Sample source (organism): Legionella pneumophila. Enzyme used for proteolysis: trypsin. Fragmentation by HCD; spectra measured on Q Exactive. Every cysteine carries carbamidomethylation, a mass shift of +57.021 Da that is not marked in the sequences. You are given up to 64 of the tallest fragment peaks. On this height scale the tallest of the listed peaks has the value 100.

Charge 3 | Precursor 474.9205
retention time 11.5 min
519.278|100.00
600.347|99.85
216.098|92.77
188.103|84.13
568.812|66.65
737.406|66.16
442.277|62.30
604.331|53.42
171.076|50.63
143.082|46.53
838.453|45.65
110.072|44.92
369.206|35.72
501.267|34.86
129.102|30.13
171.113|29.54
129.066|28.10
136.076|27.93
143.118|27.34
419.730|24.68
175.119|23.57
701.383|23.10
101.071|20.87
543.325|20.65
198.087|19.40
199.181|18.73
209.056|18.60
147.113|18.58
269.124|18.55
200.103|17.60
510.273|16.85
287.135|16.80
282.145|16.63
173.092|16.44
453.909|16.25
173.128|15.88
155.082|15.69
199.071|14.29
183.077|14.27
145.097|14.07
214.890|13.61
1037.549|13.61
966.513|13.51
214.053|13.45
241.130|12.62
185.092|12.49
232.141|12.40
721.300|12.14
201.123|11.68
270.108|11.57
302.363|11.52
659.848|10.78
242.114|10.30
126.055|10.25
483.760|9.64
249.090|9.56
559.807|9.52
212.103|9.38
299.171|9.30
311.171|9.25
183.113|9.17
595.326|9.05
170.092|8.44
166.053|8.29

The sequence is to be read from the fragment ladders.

Precursor record: m/z 474.9205 | charge 3+ | neutral mass 1421.740 Da.

The y-ion series, read from the C-terminus, with a start of 19.018 (water plus a proton):
y1 175.119: +156.101 = R
y2 232.141: +57.022 = G
y4 442.277: +210.136 = possibly L/I + P (order not shown)
y5 543.325: +101.048 = T
y6 600.347: +57.022 = G
y7 737.406: +137.059 = H
y8 838.453: +101.047 = T
y9 966.513: +128.060 = Q
y10 1037.549: +71.036 = A
MH+ - last y ion: 385.20 = residues not identified by this step

Series: b; read from: N-terminus; start: a proton (1.007):
b2 216.098: +215.091 = possibly N + T, or Q + S (order not shown)
b3 287.135: +71.037 = A

Across the two ladders, b 287.135 to the complement of y 1037.549: 99.07 = V

These steps get as far as [215.091 Da]AVAQTHGT[210.136 Da]GR, leaving the gaps open.

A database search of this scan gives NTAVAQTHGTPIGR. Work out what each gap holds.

215.091: NT, 215.091 by calculation
210.136: PI, 210.137 by calculation
The whole peptide comes to 1421.738 Da, against 1421.740 measured.

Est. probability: 0.99
Labelled peaks: imm(Q) = 101.071, imm(H) = 110.072, internal-AV-CO = 143.118, internal-TA-CO = 145.097, internal-TA-H2O = 155.082, internal-AV = 171.113, internal-TA = 173.092, y1 = 175.119, a2 = 188.103, b2-H2O = 198.087, b2-NH3 = 199.071, internal-AQ = 200.103, b2 = 216.098, y2 = 232.141, b3-H2O = 269.124, b3-NH3 = 270.108, b3 = 287.135, internal-VAQ = 299.171, y7++ = 369.206, y8++ = 419.730, y4 = 442.277, y9++ = 483.760, y10-H2O++ = 510.273, y10++ = 519.278, y5 = 543.325, y11-H2O++ = 559.807, y11++ = 568.812, y12-H2O++ = 595.326, y6 = 600.347, y12++ = 604.331, y7 = 737.406, y8 = 838.453, y9 = 966.513, y10 = 1037.549